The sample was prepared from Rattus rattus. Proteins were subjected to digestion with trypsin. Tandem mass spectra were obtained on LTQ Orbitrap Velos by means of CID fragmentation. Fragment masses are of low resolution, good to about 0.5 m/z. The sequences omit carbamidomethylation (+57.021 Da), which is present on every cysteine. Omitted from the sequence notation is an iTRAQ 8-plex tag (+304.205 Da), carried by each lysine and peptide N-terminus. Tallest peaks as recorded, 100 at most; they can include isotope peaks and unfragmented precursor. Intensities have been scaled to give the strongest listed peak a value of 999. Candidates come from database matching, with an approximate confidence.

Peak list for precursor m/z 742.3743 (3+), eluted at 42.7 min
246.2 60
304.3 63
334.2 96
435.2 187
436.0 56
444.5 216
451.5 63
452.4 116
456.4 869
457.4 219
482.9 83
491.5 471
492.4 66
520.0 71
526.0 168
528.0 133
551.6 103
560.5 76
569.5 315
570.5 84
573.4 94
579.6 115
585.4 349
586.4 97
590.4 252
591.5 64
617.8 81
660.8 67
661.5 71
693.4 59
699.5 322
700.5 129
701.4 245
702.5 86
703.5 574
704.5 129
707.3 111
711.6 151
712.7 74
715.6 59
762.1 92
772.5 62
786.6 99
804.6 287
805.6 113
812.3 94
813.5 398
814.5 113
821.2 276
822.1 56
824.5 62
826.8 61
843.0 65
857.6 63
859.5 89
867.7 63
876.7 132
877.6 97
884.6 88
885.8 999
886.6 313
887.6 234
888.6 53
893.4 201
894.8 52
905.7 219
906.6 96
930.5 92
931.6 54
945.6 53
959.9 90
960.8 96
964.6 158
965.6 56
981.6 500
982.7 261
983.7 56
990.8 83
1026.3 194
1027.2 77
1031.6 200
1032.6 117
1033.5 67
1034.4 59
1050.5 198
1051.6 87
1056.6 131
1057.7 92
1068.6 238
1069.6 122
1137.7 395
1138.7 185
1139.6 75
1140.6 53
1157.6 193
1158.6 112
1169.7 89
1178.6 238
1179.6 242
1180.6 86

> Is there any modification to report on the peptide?
Yes, oxidation on P9.

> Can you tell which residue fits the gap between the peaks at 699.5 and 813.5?
Taking the difference yields 114.0, in agreement with asparagine (N), residue mass 114.0.

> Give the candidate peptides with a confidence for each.
GEVITTYCP[+15.9949]ANNEPIAR (confidence 0.85); or another sequence or form (confidence 0.15)

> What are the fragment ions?
246.2 y2, 456.4 y4, 585.4 y5, 699.5 y6, 813.5 y7, 884.6 y8, 1157.6 y10, 579.6 y10^2, 660.8 y11^2, 711.6 y12^2, 762.1 y13^2, 491.5 b2, 590.4 b3, 703.5 b4, 804.6 b5, 905.7 b6, 1068.6 b7, 821.2 b12^2, 885.8 b13^2, 990.8 b15^2, 1026.3 b16^2, 786.6 b5-H2O, 981.6 b15-H2O^2, 334.2 a1, 457.4 y4 iso1, 492.4 b2 iso1, 586.4 y5 iso1, 591.5 b3 iso1, 700.5 y6 iso1, 704.5 b4 iso1, 805.6 b5 iso1, 814.5 y7 iso1, 906.6 b6 iso1, 1069.6 b7 iso1, 1158.6 y10 iso1

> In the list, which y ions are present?
y2, y4, y5, y6, y7, y8, y10, y11, y12 and y13.

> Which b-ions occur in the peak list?
b2, b3, b4, b5, b6, b7, b12, b13, b15 and b16.